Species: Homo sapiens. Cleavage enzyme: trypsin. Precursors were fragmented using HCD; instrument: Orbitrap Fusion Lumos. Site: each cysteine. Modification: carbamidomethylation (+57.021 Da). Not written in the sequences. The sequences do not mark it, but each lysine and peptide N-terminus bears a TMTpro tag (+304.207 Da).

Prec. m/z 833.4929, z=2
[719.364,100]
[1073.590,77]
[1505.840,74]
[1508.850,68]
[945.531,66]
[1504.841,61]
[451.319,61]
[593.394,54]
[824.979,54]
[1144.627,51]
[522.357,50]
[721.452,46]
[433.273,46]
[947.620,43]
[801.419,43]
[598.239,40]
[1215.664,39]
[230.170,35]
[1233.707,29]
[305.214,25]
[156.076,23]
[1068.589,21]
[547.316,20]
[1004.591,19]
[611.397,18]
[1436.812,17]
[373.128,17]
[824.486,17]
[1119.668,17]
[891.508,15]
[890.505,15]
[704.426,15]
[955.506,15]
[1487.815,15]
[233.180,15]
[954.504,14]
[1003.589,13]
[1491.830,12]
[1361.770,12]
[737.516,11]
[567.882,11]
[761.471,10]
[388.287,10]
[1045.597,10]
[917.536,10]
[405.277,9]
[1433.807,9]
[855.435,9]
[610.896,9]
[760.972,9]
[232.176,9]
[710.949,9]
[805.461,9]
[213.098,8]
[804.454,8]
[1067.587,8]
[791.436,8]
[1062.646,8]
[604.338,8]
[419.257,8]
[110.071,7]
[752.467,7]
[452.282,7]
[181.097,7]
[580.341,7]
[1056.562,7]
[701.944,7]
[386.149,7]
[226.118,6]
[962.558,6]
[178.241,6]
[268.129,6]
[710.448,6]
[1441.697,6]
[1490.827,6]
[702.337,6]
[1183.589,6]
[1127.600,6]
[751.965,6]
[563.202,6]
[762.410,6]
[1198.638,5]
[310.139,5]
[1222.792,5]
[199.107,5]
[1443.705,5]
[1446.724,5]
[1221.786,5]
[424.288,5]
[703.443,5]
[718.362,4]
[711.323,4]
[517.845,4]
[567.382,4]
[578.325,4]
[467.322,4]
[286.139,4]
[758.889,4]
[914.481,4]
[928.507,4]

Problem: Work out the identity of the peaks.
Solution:
286.139 GDL internal
305.214 cleaved tag
405.277 a1
433.273 b1
451.319 y1
522.357 y2
547.316 b2
593.394 y3
604.338 b3
702.337 b4-NH3
703.443 y4-H2O
704.426 y4-NH3
719.364 b4
721.452 y4
824.486 precursor-H2O++
824.979 precursor-NH3++
917.536 a6
928.507 b6-NH3
945.531 b6
947.620 y6
1045.597 a7
1056.562 b7-NH3
1062.646 y7
1073.590 b7
1119.668 y8
1127.600 b8-NH3
1144.627 b8
1198.638 b9-NH3
1215.664 b9
1233.707 y9

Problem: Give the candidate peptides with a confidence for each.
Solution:
1. QNGDLLQAAK [almost certain]

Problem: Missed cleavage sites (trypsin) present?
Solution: None.

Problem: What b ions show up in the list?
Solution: b1, b2, b3, b4, b6, b7, b8 and b9.